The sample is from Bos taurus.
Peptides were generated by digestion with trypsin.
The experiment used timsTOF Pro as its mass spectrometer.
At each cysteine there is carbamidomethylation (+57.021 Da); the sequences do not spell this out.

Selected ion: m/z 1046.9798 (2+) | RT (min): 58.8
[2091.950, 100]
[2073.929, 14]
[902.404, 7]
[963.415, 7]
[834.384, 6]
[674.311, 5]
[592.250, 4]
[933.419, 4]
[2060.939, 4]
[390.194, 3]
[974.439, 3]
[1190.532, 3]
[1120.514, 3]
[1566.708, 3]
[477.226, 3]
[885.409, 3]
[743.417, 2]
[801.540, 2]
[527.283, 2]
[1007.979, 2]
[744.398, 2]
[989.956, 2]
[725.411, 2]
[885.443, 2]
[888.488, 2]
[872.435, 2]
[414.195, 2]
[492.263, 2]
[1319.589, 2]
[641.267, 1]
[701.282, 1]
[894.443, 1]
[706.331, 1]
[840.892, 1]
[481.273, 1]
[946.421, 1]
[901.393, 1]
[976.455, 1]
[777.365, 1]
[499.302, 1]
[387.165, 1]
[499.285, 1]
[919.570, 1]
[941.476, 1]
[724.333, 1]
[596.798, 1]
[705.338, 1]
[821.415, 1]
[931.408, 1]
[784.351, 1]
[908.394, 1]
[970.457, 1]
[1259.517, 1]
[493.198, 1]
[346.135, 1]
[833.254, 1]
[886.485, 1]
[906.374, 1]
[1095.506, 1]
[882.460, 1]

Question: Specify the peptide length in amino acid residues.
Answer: It has 19 residues.

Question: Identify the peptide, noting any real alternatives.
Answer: NIADLM(ox)TQAGVEELDSENK
Estimated probability: 99%

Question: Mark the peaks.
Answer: 390.194 is y3+; 414.195 is b4+; 477.226 is y4+; 499.285 is a5+; 527.283 is b5+; 592.250 is y5+; 674.311 is b6+; 705.338 is y6+; 834.384 is y7+; 885.409 is b8-H2O+; 933.419 is y17++; 963.415 is y8+; 974.439 is b9+; 989.956 is y18++; 1190.532 is y11+; 1566.708 is y14+

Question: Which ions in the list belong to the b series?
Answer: b4, b5, b6 and b9.

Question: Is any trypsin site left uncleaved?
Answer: Missed cleavages: none.